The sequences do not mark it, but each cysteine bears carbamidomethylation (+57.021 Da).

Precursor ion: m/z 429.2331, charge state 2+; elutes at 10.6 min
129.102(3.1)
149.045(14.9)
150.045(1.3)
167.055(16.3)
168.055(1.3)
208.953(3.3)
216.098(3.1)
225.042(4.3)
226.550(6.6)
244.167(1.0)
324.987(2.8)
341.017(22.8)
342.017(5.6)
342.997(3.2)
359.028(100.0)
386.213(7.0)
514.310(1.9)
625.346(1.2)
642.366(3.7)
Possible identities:
#1 SQQKPGGR	strong
Monoisotopic mass: 856.4515 Da | Mass error: +0.2 ppm | Intensity explained: 8% | Backbone bonds with an ion: 3 of 7 | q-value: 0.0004 | Residues the ladder does not order: S1-Q2, P5-R8
Ions assigned: 386.213 y4, 514.310 y5, 642.366 y6, 216.098 b2, 625.346 y6-NH3

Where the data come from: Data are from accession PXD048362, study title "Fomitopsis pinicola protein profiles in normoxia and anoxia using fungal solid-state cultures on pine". organism=Fomitopsis pinicola. Enzyme: trypsin. Acquired on Orbitrap Exploris 480.